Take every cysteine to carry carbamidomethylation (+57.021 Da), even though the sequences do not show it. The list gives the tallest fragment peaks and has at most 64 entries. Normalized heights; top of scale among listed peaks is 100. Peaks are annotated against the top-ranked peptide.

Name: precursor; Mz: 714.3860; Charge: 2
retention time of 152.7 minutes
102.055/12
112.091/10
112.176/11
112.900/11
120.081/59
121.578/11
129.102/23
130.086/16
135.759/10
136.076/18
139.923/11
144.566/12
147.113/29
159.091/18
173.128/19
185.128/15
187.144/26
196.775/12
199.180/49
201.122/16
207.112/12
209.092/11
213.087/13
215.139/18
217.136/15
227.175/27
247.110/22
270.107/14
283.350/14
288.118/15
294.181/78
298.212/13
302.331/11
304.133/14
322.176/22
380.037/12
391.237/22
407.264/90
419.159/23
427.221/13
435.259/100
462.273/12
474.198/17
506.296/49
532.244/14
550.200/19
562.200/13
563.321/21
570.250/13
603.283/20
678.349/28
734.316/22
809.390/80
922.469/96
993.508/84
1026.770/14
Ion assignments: 147.11: y1 +K, 391.24: y3 +MI, 462.27: y4 +A, 563.32: y5 +T, 678.35: y6 +D, 809.39: y7 +M, 922.47: y8 +I, 993.51: y9 +A, 209.09: b2 +[-17.0265]-QP, 322.18: b3 +L, 435.26: b4 +L, 506.30: b5 +A, 129.10: y1-H2O, 130.09: y1-NH3, 294.18: a3, 407.26: a4, 185.13: int. LA, 199.18: int. LL-CO, 227.18: int. LL, 270.11: int. DTA-H2O, 288.12: int. DTA, 298.21: int. LLA, 304.13: int. TAM, 419.16: int. MDTA
First choice: [-17.0265]-QPLLAIMDTAMIK
Chance of being right: 0.99
Runners-up: none found
Modified residues: cyclisation to pyroglutamate on the N-terminus
Monoisotopic mass: 1426.7564 Da
Precursor mass error: +0.7 ppm
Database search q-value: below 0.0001
Protein match: unspecific monooxygenase (LOC127377913, A0A8C4GY36)
Protein positions: 82-94
Protein's organism: Dicentrarchus labrax
Observed mass: 1426.757 Da
Order not fixed by the main ion series: Q1-P2, M11-I12

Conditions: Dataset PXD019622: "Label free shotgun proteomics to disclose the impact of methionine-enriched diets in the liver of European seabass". The origin of the sample is Dicentrarchus labrax. Conditions of this sample: material: liver; time: 85 days of feeding. The digesting enzyme was trypsin. The mass spectrometer used for acquisition was Q Exactive.